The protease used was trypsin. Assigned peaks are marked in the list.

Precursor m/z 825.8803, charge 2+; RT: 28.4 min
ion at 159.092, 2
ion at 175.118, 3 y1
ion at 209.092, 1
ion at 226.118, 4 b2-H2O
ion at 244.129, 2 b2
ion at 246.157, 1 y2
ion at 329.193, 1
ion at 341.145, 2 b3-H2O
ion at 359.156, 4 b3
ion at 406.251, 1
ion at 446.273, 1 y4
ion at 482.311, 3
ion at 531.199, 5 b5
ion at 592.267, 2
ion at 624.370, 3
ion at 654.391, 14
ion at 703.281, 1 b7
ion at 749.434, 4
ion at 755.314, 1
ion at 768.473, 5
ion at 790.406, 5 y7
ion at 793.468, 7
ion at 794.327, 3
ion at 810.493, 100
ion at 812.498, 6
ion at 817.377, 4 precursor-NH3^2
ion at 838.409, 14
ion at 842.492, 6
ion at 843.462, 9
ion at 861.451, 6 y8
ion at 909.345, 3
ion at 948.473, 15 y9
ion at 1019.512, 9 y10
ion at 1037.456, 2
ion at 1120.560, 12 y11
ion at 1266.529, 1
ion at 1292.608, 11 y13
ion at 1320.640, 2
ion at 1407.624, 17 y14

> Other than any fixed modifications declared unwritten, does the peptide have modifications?
Negative.

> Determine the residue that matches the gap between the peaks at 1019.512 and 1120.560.
The peaks are 101.048 apart, matching threonine (T) with residue mass 101.048.

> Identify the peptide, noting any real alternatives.
DKDGDTASASQETVAR (confidence 0.99)

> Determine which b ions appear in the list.
b2, b3, b5 and b7.

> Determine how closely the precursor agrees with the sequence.
-2.0 ppm, based on a calculated m/z of 825.8819.

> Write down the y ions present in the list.
y1, y2, y4, y7, y8, y9, y10, y11, y13 and y14.

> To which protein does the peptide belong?
26S proteasome non-ATPase regulatory subunit 4 homolog (RPN10, P55034), residues 256 to 271 (other genes whose proteins hold it: 1).